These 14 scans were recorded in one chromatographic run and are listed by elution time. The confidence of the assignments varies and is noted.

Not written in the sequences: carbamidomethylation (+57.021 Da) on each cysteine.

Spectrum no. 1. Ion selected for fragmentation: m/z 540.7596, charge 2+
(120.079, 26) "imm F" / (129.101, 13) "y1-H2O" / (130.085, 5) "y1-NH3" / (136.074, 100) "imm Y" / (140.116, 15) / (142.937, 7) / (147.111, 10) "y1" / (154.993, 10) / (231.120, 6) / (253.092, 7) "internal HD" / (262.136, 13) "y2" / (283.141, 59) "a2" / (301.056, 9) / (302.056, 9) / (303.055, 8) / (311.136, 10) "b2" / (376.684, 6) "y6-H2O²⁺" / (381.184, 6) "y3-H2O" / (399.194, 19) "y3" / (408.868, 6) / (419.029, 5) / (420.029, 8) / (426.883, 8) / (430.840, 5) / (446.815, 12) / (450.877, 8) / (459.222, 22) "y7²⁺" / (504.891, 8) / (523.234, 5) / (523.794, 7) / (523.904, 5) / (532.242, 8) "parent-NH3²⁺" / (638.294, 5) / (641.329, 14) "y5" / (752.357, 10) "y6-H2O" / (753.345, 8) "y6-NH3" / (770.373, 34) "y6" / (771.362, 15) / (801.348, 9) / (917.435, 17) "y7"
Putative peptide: YFENKHDK, probability 99%
Chemical formula: C49H69N13O15; Explained intensity: 70%; Bond coverage: 6 of 7

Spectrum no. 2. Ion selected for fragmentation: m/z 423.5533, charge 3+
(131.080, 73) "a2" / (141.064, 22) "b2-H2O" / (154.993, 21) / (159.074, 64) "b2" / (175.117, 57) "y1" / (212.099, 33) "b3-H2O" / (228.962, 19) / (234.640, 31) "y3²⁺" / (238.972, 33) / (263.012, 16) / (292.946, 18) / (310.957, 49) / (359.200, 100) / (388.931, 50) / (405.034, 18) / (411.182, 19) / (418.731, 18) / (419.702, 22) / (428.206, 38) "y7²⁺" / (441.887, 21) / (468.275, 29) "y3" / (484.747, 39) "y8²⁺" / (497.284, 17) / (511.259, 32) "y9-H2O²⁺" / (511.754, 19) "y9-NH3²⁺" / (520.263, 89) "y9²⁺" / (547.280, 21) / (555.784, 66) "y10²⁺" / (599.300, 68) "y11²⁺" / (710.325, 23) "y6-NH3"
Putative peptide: ASAALQGSDHRR, probability 98%
Chemical formula: C50H85N21O18; Explained intensity: 61%; Bond coverage: 7 of 11

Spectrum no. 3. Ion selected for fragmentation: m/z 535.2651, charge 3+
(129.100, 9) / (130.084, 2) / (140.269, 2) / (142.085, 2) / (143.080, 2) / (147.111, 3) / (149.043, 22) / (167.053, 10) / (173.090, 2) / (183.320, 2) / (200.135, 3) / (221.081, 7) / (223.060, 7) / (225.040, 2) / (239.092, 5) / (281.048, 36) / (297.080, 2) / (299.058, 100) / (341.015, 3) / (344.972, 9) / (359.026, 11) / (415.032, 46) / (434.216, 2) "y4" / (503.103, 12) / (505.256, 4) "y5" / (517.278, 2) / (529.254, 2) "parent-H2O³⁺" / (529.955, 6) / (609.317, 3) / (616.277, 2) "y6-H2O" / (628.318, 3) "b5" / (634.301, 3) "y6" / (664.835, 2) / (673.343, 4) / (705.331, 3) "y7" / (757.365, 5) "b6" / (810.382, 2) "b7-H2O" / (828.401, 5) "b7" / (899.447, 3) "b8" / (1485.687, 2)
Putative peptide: KLQEEEAAAEAKESA, probability 90%
Chemical formula: C66H110N18O28; Explained intensity: 10%; Bond coverage: 7 of 14

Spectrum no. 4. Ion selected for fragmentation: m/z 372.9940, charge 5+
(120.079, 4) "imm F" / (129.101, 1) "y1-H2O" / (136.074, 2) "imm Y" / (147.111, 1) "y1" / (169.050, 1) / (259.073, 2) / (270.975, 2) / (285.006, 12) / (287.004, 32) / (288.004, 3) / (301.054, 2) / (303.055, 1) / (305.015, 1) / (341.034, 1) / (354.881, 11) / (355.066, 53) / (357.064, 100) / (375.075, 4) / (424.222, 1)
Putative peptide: KRNPPTHPSYFEM[+15.9949]IK, probability 60%

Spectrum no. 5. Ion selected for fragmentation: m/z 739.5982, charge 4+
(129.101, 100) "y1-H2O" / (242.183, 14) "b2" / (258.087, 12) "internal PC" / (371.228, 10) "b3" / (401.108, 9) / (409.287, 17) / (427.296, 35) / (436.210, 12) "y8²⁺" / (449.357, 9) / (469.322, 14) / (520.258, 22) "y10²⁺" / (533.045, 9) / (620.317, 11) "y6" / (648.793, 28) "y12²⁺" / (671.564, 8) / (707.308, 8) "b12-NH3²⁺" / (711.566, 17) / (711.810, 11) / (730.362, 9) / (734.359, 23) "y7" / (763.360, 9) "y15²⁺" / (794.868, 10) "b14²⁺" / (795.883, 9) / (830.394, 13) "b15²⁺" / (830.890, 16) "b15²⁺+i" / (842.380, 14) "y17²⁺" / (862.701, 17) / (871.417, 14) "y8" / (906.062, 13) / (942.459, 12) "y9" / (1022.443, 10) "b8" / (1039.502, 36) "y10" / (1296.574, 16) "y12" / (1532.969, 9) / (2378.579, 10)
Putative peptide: LKEECYAQLHSASAAPCPAHNGIESSK, probability 90%
Chemical formula: C124H195N37O43S2; Explained intensity: 67%; Bond coverage: 12 of 26

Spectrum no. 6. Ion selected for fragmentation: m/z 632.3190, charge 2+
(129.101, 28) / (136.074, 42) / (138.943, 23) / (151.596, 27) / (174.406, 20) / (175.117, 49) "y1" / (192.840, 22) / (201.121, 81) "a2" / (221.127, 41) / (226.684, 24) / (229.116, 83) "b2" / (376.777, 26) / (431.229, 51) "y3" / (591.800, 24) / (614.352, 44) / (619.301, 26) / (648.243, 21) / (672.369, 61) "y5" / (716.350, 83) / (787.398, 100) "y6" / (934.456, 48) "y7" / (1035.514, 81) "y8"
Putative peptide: VETFDQLQQR, probability 99%
Chemical formula: C54H86N16O19; Explained intensity: 55%; Bond coverage: 6 of 9

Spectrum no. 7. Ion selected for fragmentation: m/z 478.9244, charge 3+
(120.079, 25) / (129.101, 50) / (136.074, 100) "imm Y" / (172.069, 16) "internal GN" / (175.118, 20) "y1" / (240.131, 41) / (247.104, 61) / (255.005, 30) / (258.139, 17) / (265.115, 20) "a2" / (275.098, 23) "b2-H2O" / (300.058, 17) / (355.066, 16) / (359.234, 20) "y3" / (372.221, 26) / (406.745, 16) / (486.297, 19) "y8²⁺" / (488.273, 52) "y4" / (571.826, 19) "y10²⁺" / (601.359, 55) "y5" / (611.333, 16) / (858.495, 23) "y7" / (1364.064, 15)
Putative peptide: EYGNIEKIELAR, probability 99%
Chemical formula: C63H103N17O21; Explained intensity: 53%; Bond coverage: 7 of 11

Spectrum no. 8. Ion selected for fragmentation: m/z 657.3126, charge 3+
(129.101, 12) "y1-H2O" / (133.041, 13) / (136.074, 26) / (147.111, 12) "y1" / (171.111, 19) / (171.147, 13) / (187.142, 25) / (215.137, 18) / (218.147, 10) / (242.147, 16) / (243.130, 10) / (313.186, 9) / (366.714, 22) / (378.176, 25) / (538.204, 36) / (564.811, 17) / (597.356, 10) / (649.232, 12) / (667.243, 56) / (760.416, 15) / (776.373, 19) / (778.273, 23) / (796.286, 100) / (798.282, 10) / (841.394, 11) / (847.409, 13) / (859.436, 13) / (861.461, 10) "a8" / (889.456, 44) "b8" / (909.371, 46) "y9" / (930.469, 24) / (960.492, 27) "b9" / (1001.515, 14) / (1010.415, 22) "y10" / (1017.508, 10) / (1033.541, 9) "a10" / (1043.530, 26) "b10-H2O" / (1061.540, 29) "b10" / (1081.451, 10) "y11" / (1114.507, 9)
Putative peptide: KSEDTLKSATEGEESGSSK, probability 60%

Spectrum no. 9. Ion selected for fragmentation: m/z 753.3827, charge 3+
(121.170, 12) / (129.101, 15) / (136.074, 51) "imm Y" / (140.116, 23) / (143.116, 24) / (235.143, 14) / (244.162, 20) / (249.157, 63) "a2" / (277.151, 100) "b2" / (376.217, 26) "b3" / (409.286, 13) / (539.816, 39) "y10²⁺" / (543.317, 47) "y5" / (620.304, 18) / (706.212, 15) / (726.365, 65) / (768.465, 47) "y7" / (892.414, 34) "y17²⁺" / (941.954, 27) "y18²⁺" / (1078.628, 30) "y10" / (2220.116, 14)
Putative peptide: IYVVTDSGDDDPVNPKPGTLR, probability 90%
Chemical formula: C98H156N26O35; Explained intensity: 66%; Bond coverage: 6 of 20

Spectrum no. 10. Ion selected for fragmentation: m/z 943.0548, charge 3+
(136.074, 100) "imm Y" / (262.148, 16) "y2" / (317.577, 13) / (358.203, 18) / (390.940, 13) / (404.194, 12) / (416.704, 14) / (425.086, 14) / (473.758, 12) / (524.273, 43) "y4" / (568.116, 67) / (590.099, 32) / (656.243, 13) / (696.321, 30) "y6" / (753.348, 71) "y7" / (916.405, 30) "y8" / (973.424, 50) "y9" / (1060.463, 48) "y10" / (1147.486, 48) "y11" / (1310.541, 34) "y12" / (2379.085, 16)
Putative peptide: QGGYGGGSYGGSDVSGMYSSGYGGDYVSR, probability 90%
Chemical formula: C119H167N33O46S; Explained intensity: 68%; Bond coverage: 9 of 28

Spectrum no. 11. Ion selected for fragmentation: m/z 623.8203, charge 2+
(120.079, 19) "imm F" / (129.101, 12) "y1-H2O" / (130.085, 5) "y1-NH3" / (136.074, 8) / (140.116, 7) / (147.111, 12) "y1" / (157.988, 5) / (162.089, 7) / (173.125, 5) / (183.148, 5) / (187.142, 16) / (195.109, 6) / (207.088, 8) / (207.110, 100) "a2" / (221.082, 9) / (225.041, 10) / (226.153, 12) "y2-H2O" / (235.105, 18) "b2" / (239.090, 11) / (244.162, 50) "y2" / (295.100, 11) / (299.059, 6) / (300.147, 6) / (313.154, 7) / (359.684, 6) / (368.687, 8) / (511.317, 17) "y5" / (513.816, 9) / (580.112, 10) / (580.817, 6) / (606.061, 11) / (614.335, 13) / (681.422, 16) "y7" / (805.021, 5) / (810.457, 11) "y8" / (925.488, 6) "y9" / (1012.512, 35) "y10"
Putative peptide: SFSDEGLGPIPK, probability 70% / SFSDEGIGPIPK, probability 30%
The I/L forms fit the peaks equally well.

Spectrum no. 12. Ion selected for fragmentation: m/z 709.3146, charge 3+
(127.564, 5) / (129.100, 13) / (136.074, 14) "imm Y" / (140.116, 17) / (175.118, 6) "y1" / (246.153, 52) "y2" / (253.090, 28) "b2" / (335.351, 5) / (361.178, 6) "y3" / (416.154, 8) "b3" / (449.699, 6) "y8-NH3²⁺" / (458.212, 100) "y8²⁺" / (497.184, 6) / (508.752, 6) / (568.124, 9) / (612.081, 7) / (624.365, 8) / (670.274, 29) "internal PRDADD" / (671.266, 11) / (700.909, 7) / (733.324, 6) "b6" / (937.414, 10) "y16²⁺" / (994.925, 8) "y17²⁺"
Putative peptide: HDYAFVEFSDPRDADDAR, probability 90%
Chemical formula: C92H128N26O33; Explained intensity: 74%; Bond coverage: 8 of 17

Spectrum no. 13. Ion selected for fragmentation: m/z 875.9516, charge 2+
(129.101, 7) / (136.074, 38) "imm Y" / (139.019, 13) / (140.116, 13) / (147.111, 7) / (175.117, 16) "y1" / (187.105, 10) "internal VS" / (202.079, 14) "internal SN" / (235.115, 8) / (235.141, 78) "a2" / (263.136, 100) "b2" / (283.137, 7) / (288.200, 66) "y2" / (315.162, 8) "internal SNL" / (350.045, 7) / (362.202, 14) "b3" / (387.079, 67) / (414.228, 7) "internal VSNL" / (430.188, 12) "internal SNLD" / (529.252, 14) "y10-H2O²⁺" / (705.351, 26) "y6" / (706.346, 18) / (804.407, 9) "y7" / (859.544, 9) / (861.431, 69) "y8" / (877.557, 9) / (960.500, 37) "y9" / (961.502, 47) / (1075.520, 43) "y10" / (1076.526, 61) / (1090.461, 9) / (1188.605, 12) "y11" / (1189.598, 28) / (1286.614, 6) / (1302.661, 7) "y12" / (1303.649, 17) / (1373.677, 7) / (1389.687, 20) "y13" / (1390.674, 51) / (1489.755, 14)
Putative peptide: VYVSNLDVGVTNSDIR, probability 99%
Chemical formula: C75H123N21O27; Explained intensity: 60%; Bond coverage: 11 of 15

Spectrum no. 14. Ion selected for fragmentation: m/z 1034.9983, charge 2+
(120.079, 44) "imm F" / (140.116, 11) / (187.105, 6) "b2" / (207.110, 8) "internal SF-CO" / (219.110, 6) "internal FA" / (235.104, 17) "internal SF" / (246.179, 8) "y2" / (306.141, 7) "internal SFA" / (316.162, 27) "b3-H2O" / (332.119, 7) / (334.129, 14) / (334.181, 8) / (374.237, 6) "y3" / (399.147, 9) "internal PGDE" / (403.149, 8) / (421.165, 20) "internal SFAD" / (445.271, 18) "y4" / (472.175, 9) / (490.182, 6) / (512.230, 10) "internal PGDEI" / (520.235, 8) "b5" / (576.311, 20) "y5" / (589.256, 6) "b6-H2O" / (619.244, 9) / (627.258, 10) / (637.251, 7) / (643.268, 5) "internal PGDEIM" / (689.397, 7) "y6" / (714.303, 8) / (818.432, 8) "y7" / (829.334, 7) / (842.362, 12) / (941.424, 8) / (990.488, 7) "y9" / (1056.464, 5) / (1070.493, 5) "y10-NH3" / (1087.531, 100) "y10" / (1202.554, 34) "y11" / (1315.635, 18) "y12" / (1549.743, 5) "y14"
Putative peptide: VSFADSFIDPGDEIMAQVK, probability 99%
Chemical formula: C92H141N21O31S; Explained intensity: 76%; Bond coverage: 12 of 18

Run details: The sample: organism: Nicotiana benthamiana. The digest was prepared with trypsin. Run on Orbitrap Exploris 480, fragmented with HCD.